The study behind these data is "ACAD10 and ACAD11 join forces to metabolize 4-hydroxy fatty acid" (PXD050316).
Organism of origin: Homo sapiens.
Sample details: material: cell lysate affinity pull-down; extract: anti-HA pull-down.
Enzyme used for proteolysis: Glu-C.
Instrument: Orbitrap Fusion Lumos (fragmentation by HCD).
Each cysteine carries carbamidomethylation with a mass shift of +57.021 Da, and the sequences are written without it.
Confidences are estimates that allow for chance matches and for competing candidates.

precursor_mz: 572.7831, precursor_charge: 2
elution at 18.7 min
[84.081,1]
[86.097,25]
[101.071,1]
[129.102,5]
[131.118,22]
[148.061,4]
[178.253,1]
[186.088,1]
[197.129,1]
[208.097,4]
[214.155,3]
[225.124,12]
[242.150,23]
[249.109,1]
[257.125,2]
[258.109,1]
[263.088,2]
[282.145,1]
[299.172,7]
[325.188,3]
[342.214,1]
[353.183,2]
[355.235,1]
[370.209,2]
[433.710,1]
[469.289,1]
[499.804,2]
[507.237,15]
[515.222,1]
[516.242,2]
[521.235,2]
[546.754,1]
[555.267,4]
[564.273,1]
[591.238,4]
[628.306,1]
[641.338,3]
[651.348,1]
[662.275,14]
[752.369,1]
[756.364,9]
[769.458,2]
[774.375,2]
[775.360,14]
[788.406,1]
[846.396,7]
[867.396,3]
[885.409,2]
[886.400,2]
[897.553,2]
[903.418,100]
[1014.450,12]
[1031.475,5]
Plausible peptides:
  LQGALARGDDE | 99%
Theoretical neutral mass: 1143.5520 Da | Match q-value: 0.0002 | Neutral mass: 1143.552 Da | Order not shown by the fragments: R7-D9
Ion assignments:
86.097 → L/I immonium
101.071 → Q immonium
148.061 → y1
186.088 → internal QG
214.155 → a2
225.124 → b2-NH3
242.150 → b2
257.125 → internal QGA
263.088 → y2
282.145 → b3-NH3
299.172 → b3
342.214 → a4
353.183 → b4-NH3
370.209 → b4
507.237 → y10-H2O^2+
516.242 → y10^2+
564.273 → prec-NH3^2+
591.238 → y5
662.275 → y6
775.360 → y7
846.396 → y8
885.409 → y9-H2O
903.418 → y9
1014.450 → y10-NH3
1031.475 → y10